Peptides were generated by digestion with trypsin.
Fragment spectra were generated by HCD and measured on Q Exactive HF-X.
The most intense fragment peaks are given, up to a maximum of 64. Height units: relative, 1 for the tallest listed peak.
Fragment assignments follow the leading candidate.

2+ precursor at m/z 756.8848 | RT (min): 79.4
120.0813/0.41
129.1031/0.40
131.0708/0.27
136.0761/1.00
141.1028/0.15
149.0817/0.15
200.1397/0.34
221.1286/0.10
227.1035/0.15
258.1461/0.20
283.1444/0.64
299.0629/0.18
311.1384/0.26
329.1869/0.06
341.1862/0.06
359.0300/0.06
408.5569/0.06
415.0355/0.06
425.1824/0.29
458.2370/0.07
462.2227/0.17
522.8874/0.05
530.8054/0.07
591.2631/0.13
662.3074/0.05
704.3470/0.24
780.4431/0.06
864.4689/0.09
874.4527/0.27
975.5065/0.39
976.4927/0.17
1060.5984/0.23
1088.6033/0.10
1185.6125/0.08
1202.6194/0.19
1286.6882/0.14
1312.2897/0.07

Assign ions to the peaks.
462.2227	y4+
591.2631	y5+
704.3470	y6+
874.4527	y8+
975.5065	y9+
1088.6033	y10+
1202.6194	y11+
311.1384	b2+
425.1824	b3+
129.1031	y1-H2O+
258.1461	y2-H2O+
1185.6125	y11-NH3+
283.1444	a2+
120.0813	imm. F
136.0761	imm. Y

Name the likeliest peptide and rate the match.
YFNLTGILEGEEK [99%]

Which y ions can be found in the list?
y4, y5, y6, y8, y9, y10 and y11.

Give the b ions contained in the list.
b2 and b3.